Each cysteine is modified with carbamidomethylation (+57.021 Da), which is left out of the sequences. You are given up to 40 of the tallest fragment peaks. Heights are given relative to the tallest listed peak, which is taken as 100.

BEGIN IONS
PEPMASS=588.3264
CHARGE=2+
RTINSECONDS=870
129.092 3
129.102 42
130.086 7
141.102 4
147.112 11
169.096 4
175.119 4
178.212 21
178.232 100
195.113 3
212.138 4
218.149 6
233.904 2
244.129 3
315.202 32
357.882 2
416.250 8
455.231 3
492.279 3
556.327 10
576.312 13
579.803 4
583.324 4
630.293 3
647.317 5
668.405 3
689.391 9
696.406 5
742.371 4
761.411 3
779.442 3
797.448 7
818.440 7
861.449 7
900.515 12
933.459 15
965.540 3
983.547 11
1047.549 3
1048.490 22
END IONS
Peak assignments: 129.102 [y1-H2O] | 130.086 [y1-NH3] | 147.112 [y1] | 212.138 [b2-CH4SO] | 218.149 [y2] | 315.202 [y3] | 416.250 [y4] | 556.327 [prec-CH4SO^2] | 630.293 [b7-NH3] | 647.317 [b7] | 696.406 [b8-CH4SO] | 797.448 [b9-CH4SO] | 861.449 [b9] | 900.515 [y10] | 965.540 [b11-CH4SO] | 983.547 [y11-CH4SO] | 1047.549 [y11]
Proposed peptides:
1) KM[Oxidation]GSGGLITPAK, probability 99%
Mods: oxidation on M2; Theoretical neutral mass: 1174.6380 Da; Error: +0.2 ppm; Backbone bonds with an ion: 7 of 11; Organism: Arabidopsis thaliana; Neutral mass: 1174.638 Da; Order not fixed by the main ion series: G3-L7
Likely co-fragmented peptide: KDDEISQVSR (2+), giving 175.119 [y1] | 244.129 [b2] | 576.312 [y5] | 689.391 [y6] | 818.440 [y7] | 933.459 [y8] | 1048.490 [y9]

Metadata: Species sampled: Arabidopsis thaliana. Sample details: strain: Col-0; method: IP-MS, 140 min gradient, Orbitrap. Proteins were cut into peptides with trypsin. Frag. method: HCD.